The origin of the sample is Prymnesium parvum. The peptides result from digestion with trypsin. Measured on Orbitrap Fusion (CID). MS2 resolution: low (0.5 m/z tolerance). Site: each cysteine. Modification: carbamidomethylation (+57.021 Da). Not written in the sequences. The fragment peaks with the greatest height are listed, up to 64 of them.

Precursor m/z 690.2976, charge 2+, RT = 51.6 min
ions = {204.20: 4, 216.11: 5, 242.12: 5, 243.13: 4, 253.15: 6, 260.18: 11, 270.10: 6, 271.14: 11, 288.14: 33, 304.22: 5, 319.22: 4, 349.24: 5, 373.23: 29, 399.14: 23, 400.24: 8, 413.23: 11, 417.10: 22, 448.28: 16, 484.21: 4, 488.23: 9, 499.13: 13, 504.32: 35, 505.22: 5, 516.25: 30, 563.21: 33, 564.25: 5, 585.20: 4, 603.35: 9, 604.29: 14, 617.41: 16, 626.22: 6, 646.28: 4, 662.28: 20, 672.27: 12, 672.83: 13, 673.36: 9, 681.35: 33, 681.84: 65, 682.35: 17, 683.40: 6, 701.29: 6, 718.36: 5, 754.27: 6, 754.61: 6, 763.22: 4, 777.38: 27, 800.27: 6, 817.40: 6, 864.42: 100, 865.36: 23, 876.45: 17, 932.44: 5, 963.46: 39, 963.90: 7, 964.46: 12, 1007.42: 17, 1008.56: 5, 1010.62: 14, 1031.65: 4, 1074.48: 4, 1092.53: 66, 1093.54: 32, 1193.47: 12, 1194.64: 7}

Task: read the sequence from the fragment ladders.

From precursor m/z 690.2976 and charge 2+, the neutral mass comes to 1378.581 Da.

Series: y; read from: C-terminus; start: water plus a proton (19.018):
y2 204.20: +185.18 = perhaps A + N, or G + K/Q (order unknown)
y3 319.22: +115.02 = D
y4 448.28: +129.06 = E
y5 563.21: +114.93 = D
y6 662.28: +99.07 = V
y7 777.38: +115.10 = D
y8 864.42: +87.04 = S
y9 963.46: +99.04 = V
y10 1092.53: +129.07 = E
y11 1193.47: +100.94 = T
Delta mass, final y ion to intact peptide (MH+): 186.12 = W

Series: b; read from: N-terminus; start: a proton (1.007):
b2 288.14: +287.13 = perhaps M + R, or T + W (order unknown)
b3 417.10: +128.96 = E
b4 516.25: +99.15 = V
b5 603.35: +87.10 = S
b6 718.36: +115.01 = D
b7 817.40: +99.04 = V
b8 932.44: +115.04 = D

Reading, N- to C-terminus: WTEVSDVDED{185.18} (unresolved stretches are given as masses).

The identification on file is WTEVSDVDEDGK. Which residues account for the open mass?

Gap 185.18 -> GK (185.116)
Calculated mass 1378.589 Da; observed 1378.581 Da.

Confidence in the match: 0.99
Fragment assignments: 864.42 [y(8)+]; 1092.53 [y(10)+]; 963.46 [y(9)+]; 563.21 [y(5)+]; 681.35 [p-H2O++]; 288.14 [b(2)+]; 1093.54 [y(10)+ 13C]; 516.25 [b(4)+]; 777.38 [y(7)+]; 399.14 [b(3)-H2O+]; 865.36 [y(8)+ 13C]; 417.10 [b(3)+]; 662.28 [y(6)+]; 448.28 [y(4)+]; 1193.47 [y(11)+]; 260.18 [a(2)+]; 271.14 [b(2)-NH3+]; 603.35 [b(5)+]; 488.23 [a(4)+]; 400.24 [b(3)-H2O+ 13C]; 1194.64 [y(11)+ 13C]; 270.10 [b(2)-H2O+]; 701.29 [b(6)-NH3+]; 817.40 [b(7)+]; 932.44 [b(8)+]; 564.25 [y(5)+ 13C]; 718.36 [b(6)+]; 1074.48 [y(10)-H2O+]; 319.22 [y(3)+]; 585.20 [b(5)-H2O+]; 204.20 [y(2)+]